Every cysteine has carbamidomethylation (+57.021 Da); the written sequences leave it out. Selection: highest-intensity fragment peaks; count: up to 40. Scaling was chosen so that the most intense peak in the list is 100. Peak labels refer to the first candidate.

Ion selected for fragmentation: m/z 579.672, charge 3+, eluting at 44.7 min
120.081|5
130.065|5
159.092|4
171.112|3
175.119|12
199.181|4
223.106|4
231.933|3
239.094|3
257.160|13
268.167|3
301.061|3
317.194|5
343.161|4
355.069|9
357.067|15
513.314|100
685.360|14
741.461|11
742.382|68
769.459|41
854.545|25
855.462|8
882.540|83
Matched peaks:
y1 +R: 175.119
y3 +AA: 317.194
y5 +PV: 513.314
y5^2: 257.160
y7 +GD: 685.360
y8 +G: 742.382
y9 +I: 855.462
b7: 769.459
b8 +L: 882.540
a2: 199.181
a7: 741.461
a8: 854.545
internal IG: 171.112
internal PVA: 268.167
internal IGGD: 343.161
Candidate: LLRVESALIGGDPVAAR (fairly confident, 90%)
PTMs: none; Molecular formula: C76H133N23O23; Bond coverage: 7 of 16; Protein match: HemY domain membrane protein (CCNA_00073, A0A0H3C3P8); Position in protein: 336-352; Protein's organism: Caulobacter vibrioides; Order not fixed by the main ion series: L1-A7, G11-D12, P13-V14

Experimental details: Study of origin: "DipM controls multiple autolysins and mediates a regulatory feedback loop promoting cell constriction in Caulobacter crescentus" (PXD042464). The sample material stems from Caulobacter vibrioides. Formaldehyde-crosslinked cells grown in M2G with xylose were lysed (French press, Triton X-100), anti-FLAG magnetic bead pull-down, on-bead trypsin digestion, C18 cleanup, LC-MS/MS on Q Exactive Plus. The sample: strain: NA1000 derivative; material: cells; extract: anti-FLAG co-immunoprecipitation after formaldehyde crosslinking. Proteolysis was carried out with trypsin. Data were collected with HCD fragmentation on Q Exactive Plus.